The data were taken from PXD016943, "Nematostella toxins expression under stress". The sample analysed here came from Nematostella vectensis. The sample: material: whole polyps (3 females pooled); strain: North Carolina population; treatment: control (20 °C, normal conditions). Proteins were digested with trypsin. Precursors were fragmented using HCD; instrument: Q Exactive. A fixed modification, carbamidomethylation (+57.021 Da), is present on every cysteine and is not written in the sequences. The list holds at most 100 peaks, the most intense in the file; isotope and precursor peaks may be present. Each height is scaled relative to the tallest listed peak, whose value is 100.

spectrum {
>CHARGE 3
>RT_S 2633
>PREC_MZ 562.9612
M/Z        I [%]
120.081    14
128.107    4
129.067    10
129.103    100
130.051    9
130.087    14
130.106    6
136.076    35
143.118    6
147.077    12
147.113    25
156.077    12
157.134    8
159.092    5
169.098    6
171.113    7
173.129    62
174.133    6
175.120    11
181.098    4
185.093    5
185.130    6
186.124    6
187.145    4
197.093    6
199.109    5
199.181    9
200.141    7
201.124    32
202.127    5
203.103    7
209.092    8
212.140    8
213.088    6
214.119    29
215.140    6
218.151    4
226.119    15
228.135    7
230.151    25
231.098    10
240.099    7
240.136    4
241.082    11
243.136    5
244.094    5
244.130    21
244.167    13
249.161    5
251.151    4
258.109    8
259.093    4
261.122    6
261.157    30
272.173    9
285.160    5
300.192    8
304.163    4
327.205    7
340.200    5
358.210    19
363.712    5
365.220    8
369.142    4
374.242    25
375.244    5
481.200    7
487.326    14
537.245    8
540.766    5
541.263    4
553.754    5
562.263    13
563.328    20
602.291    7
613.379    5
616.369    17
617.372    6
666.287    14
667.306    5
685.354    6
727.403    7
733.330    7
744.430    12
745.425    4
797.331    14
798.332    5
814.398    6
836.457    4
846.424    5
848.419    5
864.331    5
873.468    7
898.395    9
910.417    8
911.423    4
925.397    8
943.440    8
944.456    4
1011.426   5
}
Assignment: TKQPTEEEQEILNK (confidence 0.99)
Formula: C71H119N19O28 | Calculated monoisotopic mass: 1685.8472 Da | Error: +8.6 ppm | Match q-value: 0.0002 | Order not fixed by the main ion series: T1-K2, T5-E6
Fragment assignments:
  147.11 y1
  261.16 y2
  374.24 y3
  487.33 y4
  244.17 y4^2
  616.37 y5
  744.43 y6
  873.47 y7
  230.15 b2
  358.21 b3
  228.14 b4^2
  685.35 b6
  814.40 b7
  943.44 b8
  129.10 y1-H2O
  130.09 y1-NH3
  244.13 y2-NH3
  727.40 y6-NH3
  363.71 y6-H2O^2
  212.14 b2-H2O
  340.20 b3-H2O
  130.11 y1-H2O 13C
  375.24 y3 13C
  617.37 y5 13C